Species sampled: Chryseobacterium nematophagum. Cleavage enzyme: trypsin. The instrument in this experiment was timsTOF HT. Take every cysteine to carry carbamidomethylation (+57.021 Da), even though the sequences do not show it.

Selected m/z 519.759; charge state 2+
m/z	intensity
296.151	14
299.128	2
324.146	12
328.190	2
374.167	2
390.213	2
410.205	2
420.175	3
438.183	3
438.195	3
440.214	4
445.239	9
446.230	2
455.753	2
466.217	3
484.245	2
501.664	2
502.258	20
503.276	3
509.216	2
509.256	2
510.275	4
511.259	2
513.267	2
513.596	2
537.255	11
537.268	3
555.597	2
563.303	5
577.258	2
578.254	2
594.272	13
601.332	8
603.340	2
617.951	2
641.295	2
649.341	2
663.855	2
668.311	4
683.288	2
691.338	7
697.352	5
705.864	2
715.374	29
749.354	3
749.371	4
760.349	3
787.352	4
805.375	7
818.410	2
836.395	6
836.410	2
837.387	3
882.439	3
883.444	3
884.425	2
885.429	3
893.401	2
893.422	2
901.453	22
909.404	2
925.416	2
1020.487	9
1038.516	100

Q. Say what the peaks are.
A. 445.239 y4, 502.258 y5, 601.332 y6, 715.374 y7, 901.453 y8, 324.146 b2, 438.183 b3, 537.255 b4, 594.272 b5, 691.338 b6, 805.375 b7, 484.245 y5-H2O, 697.352 y7-H2O, 883.444 y8-H2O, 884.425 y8-NH3, 420.175 b3-H2O, 577.258 b5-NH3, 787.352 b7-H2O, 438.195 b8-NH3++, 296.151 a2, 1038.516 prec

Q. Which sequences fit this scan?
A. {"HWNVGPNSK": "near certain"}

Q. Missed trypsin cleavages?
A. No missed sites.